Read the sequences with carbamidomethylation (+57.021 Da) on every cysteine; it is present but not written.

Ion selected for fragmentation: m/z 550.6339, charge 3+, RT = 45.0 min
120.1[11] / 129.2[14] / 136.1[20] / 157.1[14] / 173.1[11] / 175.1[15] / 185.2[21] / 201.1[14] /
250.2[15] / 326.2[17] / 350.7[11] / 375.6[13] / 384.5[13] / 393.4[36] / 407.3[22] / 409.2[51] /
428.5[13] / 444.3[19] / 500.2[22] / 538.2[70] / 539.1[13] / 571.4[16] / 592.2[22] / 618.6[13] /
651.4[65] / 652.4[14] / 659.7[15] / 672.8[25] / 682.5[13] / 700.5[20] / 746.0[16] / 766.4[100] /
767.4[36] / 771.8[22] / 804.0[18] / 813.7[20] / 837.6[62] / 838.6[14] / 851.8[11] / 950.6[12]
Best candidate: GKKVDTALADLEFSR
Confidence: firm, 99%
Elemental formula: C72H120N20O24; Bonds covered: 7 of 14; Observed mass: 1648.880 Da; Order taken from the database: G1-A7, F13-S14
Ion assignments: 175.1 y1, 409.2 y3, 538.2 y4, 651.4 y5, 766.4 y6, 837.6 y7, 950.6 y8, 700.5 b7, 350.7 b7^2, 813.7 b8, 407.3 b8^2, 157.1 y1-18, 682.5 b7-18, 120.1 imm F, 539.1 y4 M+1, 652.4 y5 M+1, 767.4 y6 M+1, 838.6 y7 M+1

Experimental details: Organism of origin: Methylorubrum extorquens PA1. Recorded for this sample: strain: PA1; material: bacterial cells. enzyme=trypsin. MS2 spectra: HCD, acquired on Orbitrap Fusion. Fragment tolerance: 0.5 m/z.